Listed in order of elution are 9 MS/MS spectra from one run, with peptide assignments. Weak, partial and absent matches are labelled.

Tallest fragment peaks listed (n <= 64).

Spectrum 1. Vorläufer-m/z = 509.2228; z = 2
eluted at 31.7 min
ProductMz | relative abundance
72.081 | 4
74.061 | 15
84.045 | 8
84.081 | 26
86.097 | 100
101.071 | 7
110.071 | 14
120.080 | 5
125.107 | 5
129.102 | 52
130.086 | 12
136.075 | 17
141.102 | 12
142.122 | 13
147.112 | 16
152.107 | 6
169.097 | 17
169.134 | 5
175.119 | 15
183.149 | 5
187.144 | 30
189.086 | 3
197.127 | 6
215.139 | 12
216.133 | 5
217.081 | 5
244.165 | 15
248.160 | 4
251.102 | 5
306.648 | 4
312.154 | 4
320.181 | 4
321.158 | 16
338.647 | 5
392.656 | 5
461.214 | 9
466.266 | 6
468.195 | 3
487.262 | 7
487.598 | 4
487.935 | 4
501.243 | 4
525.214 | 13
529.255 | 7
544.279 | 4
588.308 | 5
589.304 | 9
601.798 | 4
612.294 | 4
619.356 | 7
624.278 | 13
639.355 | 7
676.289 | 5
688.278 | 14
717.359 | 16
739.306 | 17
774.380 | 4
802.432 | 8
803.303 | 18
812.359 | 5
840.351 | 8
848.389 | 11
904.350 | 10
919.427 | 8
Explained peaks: 74.061 -> T immonium, 84.081 -> K-NH3 immonium, 86.097 -> L/I immonium, 129.102 -> y(1)-H2O, 130.086 -> y(1)-NH3, 136.075 -> Y immonium, 147.112 -> y(1), 187.144 -> a(2), 197.127 -> b(2)-H2O, 215.139 -> b(2), 312.154 -> b(3)-H2O, 321.158 -> y(2), 461.214 -> y(4)-CH4SO, 468.195 -> y(3), 525.214 -> y(4), 624.278 -> y(5)-CH4SO, 688.278 -> y(5), 739.306 -> y(6)-CH4SO, 803.303 -> y(6), 840.351 -> y(7)-CH4SO, 904.350 -> y(7)
Likeliest peptide: LTDYGM[Oxidation]C[Propionamide]K [90%]
Calculated mass: 1016.4307 Da; Share of listed intensity explained: 58%; Cleavages seen: 7 of 7

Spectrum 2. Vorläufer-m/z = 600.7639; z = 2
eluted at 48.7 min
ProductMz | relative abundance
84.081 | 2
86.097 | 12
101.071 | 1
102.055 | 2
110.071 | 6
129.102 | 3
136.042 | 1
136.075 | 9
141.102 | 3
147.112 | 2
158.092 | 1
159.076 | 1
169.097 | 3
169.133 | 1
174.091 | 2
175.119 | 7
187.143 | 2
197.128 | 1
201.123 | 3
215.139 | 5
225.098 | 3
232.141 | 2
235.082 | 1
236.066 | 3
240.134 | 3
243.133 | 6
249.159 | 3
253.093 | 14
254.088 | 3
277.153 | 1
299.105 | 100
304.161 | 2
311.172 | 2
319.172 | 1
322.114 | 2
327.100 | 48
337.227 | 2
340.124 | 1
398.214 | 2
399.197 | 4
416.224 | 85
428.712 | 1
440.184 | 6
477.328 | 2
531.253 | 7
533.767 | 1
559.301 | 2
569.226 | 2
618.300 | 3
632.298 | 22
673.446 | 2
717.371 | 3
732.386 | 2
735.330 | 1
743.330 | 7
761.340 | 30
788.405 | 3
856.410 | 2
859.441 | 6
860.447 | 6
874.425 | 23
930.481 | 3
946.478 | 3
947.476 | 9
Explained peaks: 86.097 -> L/I immonium, 102.055 -> E immonium, 136.042 -> a(1), 136.075 -> Y immonium, 158.092 -> y(1)-NH3, 175.119 -> y(1), 215.139 -> int. LE-CO, 232.141 -> y(2), 243.133 -> int. LE, 249.159 -> int. YL-CO, 277.153 -> int. YL, 299.105 -> a(2), 319.172 -> y(3), 327.100 -> b(2), 398.214 -> y(4)-H2O, 399.197 -> y(4)-NH3, 416.224 -> y(4), 428.712 -> y(8)-H2O(2+), 440.184 -> b(3), 531.253 -> y(5), 569.226 -> b(4), 632.298 -> y(6), 743.330 -> y(7)-H2O, 761.340 -> y(7), 856.410 -> y(8)-H2O, 874.425 -> y(8)
Likeliest peptide: M[Dioxidation]YLETDPSGR [85%]
Calculated mass: 1199.5129 Da; Share of listed intensity explained: 78%; Cleavages seen: 8 of 9; Species: Mus musculus

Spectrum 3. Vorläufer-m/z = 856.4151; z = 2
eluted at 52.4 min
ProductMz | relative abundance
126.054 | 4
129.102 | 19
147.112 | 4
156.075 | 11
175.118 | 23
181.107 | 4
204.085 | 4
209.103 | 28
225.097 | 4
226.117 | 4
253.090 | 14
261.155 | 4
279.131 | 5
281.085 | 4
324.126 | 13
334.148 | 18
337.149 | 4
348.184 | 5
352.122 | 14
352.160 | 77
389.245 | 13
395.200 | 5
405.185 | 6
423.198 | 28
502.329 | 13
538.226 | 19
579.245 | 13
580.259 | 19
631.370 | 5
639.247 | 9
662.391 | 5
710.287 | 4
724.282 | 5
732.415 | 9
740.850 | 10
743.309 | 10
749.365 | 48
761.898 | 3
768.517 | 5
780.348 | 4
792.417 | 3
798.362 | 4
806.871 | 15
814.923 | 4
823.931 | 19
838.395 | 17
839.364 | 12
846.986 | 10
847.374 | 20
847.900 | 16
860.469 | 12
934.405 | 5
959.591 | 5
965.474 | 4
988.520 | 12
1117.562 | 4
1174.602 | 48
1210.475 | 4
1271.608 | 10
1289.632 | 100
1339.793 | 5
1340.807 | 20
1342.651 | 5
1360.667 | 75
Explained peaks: 175.118 -> y(1), 181.107 -> int. HA-CO, 209.103 -> int. HA, 225.097 -> int. DH-CO, 253.090 -> int. DH, 324.126 -> int. DHA, 334.148 -> b(3)-H2O, 352.160 -> b(3), 389.245 -> y(3), 395.200 -> a(4), 405.185 -> b(4)-H2O, 423.198 -> b(4), 502.329 -> y(4), 538.226 -> b(5), 631.370 -> y(5), 724.282 -> b(7), 732.415 -> y(6), 740.850 -> y(13)-NH3(2+), 749.365 -> y(13)(2+), 798.362 -> y(14)-NH3(2+), 806.871 -> y(14)(2+), 847.900 -> prec-NH3(2+), 860.469 -> y(7), 988.520 -> y(8), 1117.562 -> y(9), 1174.602 -> y(10), 1210.475 -> b(11), 1271.608 -> y(11)-H2O, 1289.632 -> y(11), 1342.651 -> y(12)-H2O, 1360.667 -> y(12)
Likeliest peptide: VDHAN[Deamidated]GEQQTEITLR [99%]
Calculated mass: 1710.8173 Da; Share of listed intensity explained: 70%; Cleavages seen: 13 of 14; Species: Mus musculus

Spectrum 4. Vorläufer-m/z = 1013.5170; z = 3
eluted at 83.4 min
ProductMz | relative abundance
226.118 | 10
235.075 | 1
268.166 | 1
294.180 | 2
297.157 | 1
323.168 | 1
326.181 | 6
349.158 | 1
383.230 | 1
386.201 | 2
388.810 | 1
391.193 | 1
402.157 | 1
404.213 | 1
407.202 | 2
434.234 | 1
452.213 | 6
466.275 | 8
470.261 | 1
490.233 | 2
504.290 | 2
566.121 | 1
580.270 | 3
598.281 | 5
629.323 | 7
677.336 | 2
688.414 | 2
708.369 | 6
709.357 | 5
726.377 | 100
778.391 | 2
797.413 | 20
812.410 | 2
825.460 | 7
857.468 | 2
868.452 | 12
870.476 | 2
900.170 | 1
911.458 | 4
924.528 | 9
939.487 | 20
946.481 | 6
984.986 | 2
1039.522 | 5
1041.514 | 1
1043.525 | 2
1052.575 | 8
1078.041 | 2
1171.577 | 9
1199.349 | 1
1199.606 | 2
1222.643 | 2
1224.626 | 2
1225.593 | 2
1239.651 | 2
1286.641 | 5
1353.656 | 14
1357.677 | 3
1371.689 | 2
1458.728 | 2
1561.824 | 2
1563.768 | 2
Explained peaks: 226.118 -> int. PQ, 235.075 -> int. SM[Oxidation], 268.166 -> int. PAV, 297.157 -> b(3), 323.168 -> int. PQP, 383.230 -> int. PLTA, 386.201 -> y(3)-H2O, 404.213 -> y(3), 407.202 -> b(4)-H2O, 452.213 -> int. PPQE, 470.261 -> int. PLTAS, 504.290 -> int. PAVHV, 580.270 -> int. PPQEQ, 629.323 -> y(5), 677.336 -> b(13)-NH3(2+), 708.369 -> y(6)-H2O, 709.357 -> y(6)-NH3, 726.377 -> y(6), 797.413 -> y(7), 812.410 -> b(8)-NH3, 868.452 -> y(8), 939.487 -> y(9), 984.986 -> b(19)-H2O(2+), 1039.522 -> b(10)-NH3, 1041.514 -> b(20)-H2O(2+), 1052.575 -> y(10), 1199.606 -> y(11), 1222.643 -> y(12)-CH4SO, 1286.641 -> y(12), 1353.656 -> b(13)-NH3, 1357.677 -> y(13), 1371.689 -> y(26)(2+), 1458.728 -> y(14)
Likeliest peptide: QAPQPAVHVQGQEPLTASM[Oxidation]LAAAPPQEQK [90%]
Calculated mass: 3037.5291 Da; Share of listed intensity explained: 74%; Cleavages seen: 12 of 28; Species: Mus musculus

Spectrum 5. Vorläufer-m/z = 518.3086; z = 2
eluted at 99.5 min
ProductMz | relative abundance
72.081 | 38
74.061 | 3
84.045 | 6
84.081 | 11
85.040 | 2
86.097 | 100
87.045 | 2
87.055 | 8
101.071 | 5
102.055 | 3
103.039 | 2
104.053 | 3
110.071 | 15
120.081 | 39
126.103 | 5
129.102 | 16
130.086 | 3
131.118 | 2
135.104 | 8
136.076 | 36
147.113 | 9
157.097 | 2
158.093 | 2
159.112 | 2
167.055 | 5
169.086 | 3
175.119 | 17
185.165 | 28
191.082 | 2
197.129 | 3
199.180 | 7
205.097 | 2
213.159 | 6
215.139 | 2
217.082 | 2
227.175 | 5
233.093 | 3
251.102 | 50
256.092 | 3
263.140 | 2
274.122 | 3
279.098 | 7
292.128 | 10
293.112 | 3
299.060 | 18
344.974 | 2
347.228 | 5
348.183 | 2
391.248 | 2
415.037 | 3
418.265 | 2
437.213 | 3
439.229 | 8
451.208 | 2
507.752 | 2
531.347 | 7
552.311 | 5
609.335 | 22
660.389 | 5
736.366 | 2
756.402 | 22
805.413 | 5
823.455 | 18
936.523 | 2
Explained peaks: 72.081 -> V immonium, 84.045 -> E-H2O immonium, 84.081 -> K-NH3 immonium, 86.097 -> L/I immonium, 102.055 -> E immonium, 129.102 -> y(1)-H2O, 130.086 -> y(1)-NH3, 136.076 -> Y immonium, 147.113 -> y(1), 185.165 -> a(2), 213.159 -> b(2), 293.112 -> int. YE, 347.228 -> y(3), 418.265 -> y(4), 531.347 -> y(5), 660.389 -> y(6), 823.455 -> y(7)
Likeliest peptide: VLYELASLK [95%]
Calculated mass: 1034.6012 Da; Share of listed intensity explained: 47%; Cleavages seen: 6 of 8; Species: Mus musculus

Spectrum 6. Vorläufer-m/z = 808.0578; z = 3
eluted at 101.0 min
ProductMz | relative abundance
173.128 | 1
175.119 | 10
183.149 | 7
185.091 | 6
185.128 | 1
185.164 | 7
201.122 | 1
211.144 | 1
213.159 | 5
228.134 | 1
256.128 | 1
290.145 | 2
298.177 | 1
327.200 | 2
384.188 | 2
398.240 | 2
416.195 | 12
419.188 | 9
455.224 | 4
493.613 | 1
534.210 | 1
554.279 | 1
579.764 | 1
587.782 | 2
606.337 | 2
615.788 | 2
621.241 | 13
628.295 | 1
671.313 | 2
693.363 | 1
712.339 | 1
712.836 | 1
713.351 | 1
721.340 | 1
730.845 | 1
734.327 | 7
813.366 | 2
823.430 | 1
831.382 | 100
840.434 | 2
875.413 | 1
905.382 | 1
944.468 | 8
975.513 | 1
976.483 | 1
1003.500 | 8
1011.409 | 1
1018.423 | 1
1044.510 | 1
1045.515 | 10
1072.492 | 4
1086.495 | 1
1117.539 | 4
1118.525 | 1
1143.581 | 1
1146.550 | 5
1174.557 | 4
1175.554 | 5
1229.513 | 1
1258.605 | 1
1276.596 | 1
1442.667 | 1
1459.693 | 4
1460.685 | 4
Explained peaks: 173.128 -> int. IS-CO, 175.119 -> y(1), 183.149 -> int. LP-CO, 185.164 -> a(2), 201.122 -> int. IS, 211.144 -> int. LP, 213.159 -> b(2), 228.134 -> int. IN, 290.145 -> y(2), 298.177 -> int. PIS, 327.200 -> b(3), 398.240 -> b(4), 416.195 -> y(7)(2+), 419.188 -> y(3), 534.210 -> y(4), 579.764 -> b(11)-NH3(2+), 606.337 -> b(6), 615.788 -> y(11)-NH3(2+), 621.241 -> y(5), 693.363 -> b(7), 730.845 -> b(14)-H2O(2+), 734.327 -> y(6), 813.366 -> y(7)-H2O, 831.382 -> y(7), 840.434 -> b(8), 944.468 -> y(8), 1003.500 -> b(9), 1045.515 -> y(9), 1118.525 -> b(10), 1146.550 -> y(10), 1175.554 -> b(11), 1276.596 -> b(12), 1460.685 -> b(14)-H2O
Likeliest peptide: VINAAHSFYN[Deamidated]GTTTLPISDEDR [60%]; or VINAAHSFYNGTTTLPISDEDR isolated at M+1 [15%]
The 1 Da shift has two readings: isotope or deamidation.

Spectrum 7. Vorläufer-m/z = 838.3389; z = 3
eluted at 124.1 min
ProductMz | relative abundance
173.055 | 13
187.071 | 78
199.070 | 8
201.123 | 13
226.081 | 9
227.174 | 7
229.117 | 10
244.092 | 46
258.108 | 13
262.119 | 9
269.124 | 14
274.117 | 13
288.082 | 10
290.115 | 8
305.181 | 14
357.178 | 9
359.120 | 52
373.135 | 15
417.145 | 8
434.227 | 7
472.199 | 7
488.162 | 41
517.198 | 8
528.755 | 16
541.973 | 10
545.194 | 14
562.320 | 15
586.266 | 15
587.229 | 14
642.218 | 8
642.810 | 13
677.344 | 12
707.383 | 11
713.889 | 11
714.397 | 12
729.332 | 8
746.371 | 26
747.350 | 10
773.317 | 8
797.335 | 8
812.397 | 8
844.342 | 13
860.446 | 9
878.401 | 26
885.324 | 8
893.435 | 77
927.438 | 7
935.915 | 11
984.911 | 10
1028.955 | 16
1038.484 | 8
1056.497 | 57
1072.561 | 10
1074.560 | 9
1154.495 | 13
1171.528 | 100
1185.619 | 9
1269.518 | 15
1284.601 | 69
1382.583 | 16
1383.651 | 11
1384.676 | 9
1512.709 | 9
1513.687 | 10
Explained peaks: 173.055 -> int. DG, 187.071 -> b(2), 201.123 -> y(2)-NH3, 226.081 -> b(3)-H2O, 229.117 -> int. EV, 244.092 -> b(3), 258.108 -> int. QE, 288.082 -> int. DGD, 305.181 -> y(3), 357.178 -> int. QEV, 359.120 -> b(4), 373.135 -> int. DQE, 434.227 -> y(4), 488.162 -> int. DDQE, 528.755 -> y(9)-H3PO4(2+), 545.194 -> b(5), 562.320 -> y(5), 586.266 -> y(10)-H3PO4(2+), 642.218 -> b(6)-H2O, 642.810 -> y(11)-H3PO4(2+), 677.344 -> y(6), 746.371 -> y(7)-H3PO4, 797.335 -> y(13)-NH3(2+), 844.342 -> y(7), 878.401 -> y(15)-H3PO4(2+), 893.435 -> y(8)-H3PO4, 935.915 -> y(16)-H3PO4(2+), 984.911 -> y(16)(2+), 1028.955 -> y(17)-H3PO4(2+), 1056.497 -> y(9)-H3PO4, 1154.495 -> y(9), 1171.528 -> y(10)-H3PO4, 1269.518 -> y(10), 1284.601 -> y(11)-H3PO4, 1382.583 -> y(11), 1512.709 -> y(13)-H3PO4
Likeliest peptide: ADGDWDDQEVLDYFS[Phospho]DKESAK [99%]
Calculated mass: 2511.9955 Da; Share of listed intensity explained: 77%; Cleavages seen: 12 of 20; Species: Mus musculus

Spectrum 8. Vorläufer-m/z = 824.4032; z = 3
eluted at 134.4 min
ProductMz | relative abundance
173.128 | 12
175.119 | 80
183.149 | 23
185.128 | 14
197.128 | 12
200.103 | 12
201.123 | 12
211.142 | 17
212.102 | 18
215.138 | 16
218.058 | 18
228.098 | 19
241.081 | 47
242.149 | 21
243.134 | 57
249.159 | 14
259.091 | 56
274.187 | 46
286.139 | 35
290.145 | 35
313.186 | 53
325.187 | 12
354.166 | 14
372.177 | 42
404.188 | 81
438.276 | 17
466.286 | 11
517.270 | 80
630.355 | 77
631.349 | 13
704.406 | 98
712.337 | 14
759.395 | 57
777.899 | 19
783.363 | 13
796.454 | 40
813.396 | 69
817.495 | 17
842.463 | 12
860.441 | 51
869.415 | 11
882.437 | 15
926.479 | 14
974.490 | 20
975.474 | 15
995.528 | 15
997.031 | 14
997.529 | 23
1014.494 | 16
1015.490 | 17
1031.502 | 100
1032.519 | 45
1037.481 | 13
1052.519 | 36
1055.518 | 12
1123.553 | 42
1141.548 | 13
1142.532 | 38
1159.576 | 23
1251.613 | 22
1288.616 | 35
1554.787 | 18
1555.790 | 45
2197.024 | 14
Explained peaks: 175.119 -> y(1), 218.058 -> b(2), 274.187 -> y(2), 712.337 -> y(6), 777.899 -> y(14)(2+), 783.363 -> y(7), 882.437 -> y(8), 995.528 -> y(9), 1141.548 -> y(10)-NH3, 1554.787 -> y(14), 1555.790 -> y(14) M+1, 2197.024 -> b(20)
Likeliest peptide: GC[Carbamidomethyl]TC[Carbamidomethyl]PILNPGLEYLVAGHEDVR isolated at M+1 [90%]
Calculated mass: 2469.1781 Da; Share of listed intensity explained: 16%; Cleavages seen: 8 of 21; Species: Mus musculus

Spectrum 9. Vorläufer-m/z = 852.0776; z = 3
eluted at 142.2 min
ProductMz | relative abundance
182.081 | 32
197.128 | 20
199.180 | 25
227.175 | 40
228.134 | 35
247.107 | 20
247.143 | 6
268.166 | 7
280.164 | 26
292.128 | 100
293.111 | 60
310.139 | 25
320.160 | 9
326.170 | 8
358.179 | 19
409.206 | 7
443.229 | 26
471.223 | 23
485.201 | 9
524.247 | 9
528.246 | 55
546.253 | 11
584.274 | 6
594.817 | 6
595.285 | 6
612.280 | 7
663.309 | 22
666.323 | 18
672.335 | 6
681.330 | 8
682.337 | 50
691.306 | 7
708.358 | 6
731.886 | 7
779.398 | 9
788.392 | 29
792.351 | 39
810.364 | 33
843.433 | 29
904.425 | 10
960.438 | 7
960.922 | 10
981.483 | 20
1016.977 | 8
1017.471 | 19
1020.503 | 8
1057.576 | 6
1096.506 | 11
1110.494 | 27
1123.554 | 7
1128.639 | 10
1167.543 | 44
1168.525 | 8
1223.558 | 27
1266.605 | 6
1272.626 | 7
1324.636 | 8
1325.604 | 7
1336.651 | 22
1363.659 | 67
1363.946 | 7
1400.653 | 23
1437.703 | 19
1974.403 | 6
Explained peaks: 182.081 -> y(1), 292.128 -> y(2)-H2O, 293.111 -> y(2)-NH3, 310.139 -> y(2), 320.160 -> int. VYG, 326.170 -> b(3), 358.179 -> int. PLM[Oxidation], 409.206 -> y(3), 471.223 -> b(4)-H2O, 485.201 -> int. YGYT, 528.246 -> b(5)-H2O, 546.253 -> b(5), 691.306 -> b(6)-H2O, 792.351 -> b(7)-H2O, 810.364 -> b(7), 960.438 -> b(18)(2+), 1016.977 -> b(19)(2+), 1017.471 -> b(19)(2+) M+1, 1020.503 -> b(9), 1167.543 -> b(10)
Likeliest peptide: EPVYGYTPLM[Oxidation]EAAASGHEIIVQY [90%]
Calculated mass: 2553.2097 Da; Share of listed intensity explained: 42%; Cleavages seen: 10 of 22; Species: Mus musculus

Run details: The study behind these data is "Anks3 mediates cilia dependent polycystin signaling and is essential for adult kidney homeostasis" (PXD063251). The sample was sourced from Mus musculus. Recorded for this sample: strain: Pkd1 flox/flox; Pax8rtTA; TetOCre; material: primary kidney cell culture; extract: anti-Anks3 immunoprecipitate, 75 kDa gel band. The protease here was trypsin. Tandem mass spectra were obtained on Q Exactive Plus.